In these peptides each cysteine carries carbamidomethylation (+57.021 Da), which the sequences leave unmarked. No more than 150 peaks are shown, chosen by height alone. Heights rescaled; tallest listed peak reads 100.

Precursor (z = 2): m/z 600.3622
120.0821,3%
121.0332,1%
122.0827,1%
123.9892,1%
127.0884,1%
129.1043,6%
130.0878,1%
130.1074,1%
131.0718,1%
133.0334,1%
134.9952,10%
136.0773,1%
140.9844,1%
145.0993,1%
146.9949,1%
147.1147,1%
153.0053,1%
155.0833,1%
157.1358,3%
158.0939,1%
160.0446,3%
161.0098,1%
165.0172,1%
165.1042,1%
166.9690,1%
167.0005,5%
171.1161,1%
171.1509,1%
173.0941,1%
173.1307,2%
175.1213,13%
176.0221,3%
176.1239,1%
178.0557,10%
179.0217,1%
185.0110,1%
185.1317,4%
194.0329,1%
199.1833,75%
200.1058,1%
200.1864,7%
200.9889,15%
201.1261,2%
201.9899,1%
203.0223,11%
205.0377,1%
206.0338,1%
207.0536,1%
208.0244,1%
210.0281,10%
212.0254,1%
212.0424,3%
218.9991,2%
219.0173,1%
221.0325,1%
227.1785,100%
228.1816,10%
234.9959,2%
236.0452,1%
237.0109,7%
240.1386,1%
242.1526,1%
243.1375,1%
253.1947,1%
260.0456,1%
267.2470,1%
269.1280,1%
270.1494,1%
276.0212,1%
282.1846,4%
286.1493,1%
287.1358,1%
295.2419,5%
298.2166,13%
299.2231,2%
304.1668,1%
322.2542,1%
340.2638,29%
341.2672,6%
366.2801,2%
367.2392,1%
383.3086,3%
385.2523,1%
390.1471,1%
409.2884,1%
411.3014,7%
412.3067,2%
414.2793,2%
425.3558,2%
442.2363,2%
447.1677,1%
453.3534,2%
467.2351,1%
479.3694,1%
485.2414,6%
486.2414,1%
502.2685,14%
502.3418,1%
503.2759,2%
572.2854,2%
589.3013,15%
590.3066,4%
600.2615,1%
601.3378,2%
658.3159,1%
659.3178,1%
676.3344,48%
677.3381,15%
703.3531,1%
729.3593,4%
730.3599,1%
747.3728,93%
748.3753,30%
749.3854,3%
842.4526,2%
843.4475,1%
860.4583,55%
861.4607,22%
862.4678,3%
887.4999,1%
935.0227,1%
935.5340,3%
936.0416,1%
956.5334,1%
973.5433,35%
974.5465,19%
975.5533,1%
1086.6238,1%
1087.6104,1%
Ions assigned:
* 157.1358 = int(LA-CO)
* 158.0939 = y1-NH3
* 175.1213 = y1
* 176.1239 = y1 iso1
* 185.1317 = int(LA)
* 199.1833 = a2
* 200.1864 = a2 iso1
* 227.1785 = b2
* 228.1816 = b2 iso1
* 287.1358 = y2-NH3
* 298.2166 = int(LLA)
* 299.2231 = int(LLA) iso1
* 304.1668 = y2
* 322.2542 = b3-H2O
* 340.2638 = b3
* 341.2672 = b3 iso1
* 385.2523 = int(LLAS)
* 411.3014 = int(LLLA)
* 412.3067 = int(LLLA) iso1
* 425.3558 = a4
* 453.3534 = b4
* 485.2414 = y4-NH3
* 486.2414 = y4-NH3 iso1
* 502.2685 = y4
* 503.2759 = y4 iso1
* 589.3013 = y5
* 590.3066 = y5 iso1
* 676.3344 = y6
* 677.3381 = y6 iso1
* 729.3593 = y7-H2O
* 730.3599 = y7-H2O iso1
* 747.3728 = y7
* 748.3753 = y7 iso1
* 749.3854 = y7 iso2
* 842.4526 = y8-H2O
* 860.4583 = y8
* 861.4607 = y8 iso1
* 862.4678 = y8 iso2
* 973.5433 = y9
* 974.5465 = y9 iso1
* 975.5533 = y9 iso2
* 1086.6238 = y10
Leading candidate: LLLLASSPTER
Certainty: 90%
Not ruled out: nothing close
Elemental formula: C53H94N14O17 | Theoretical neutral mass: 1198.6921 Da | Mass error: +14.7 ppm | Cleavages seen: 9 of 10 | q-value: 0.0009 | Source protein: Rho GTPase-activating protein 29 (Arhgap29, Q8CGF1) | Protein's organism: Mus musculus | Order taken from the database: P8-T9

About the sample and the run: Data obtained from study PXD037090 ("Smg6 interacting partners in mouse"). Species: Mus musculus. Sample conditions: material: testis lysate; treatment: immunoprecipitation with anti-SMG7. The protease used was trypsin. Mass spectrometer LTQ Orbitrap Elite, fragmentation HCD.